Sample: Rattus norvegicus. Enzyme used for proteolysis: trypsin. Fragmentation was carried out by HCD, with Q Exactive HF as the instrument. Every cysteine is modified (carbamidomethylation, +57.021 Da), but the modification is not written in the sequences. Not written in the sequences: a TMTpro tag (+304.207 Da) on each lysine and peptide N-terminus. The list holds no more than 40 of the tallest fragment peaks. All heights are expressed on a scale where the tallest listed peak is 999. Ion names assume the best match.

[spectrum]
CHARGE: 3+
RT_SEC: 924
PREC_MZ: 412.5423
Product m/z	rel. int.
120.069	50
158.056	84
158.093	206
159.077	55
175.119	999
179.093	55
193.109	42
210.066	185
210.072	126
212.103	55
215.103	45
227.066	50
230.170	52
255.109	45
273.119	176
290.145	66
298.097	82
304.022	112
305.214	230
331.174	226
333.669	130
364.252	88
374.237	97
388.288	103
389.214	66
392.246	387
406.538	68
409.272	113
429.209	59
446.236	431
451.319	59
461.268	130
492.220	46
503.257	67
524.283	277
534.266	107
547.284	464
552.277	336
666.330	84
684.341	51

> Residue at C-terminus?
That is arginine (R).

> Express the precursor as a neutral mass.
Using (m/z − 1.00728) × 3, the mass is 1234.605 Da.

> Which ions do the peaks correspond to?
y(1) +R at 175.12, y(2) +D at 290.15, y(3) +V at 389.21, y(4) +G at 446.24, y(5) +T at 547.28, y(6) +H at 684.34, b(1) +S at 392.25, b(2) +C at 552.28, y(1)-NH3 at 158.09, y(2)-NH3 at 273.12, y(4)-NH3 at 429.21, y(6)-H2O at 666.33, y(6)-H2O²⁺ at 333.67, b(2)-H2O at 534.27, a(1) at 364.25, a(2) at 524.28, parent-H2O³⁺ at 406.54, TG internal at 159.08, VD internal at 215.10, CH internal at 298.10, intact tag at 305.21

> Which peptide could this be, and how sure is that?
SCHTGVDR (prob. 0.99)

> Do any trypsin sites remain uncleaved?
No, none.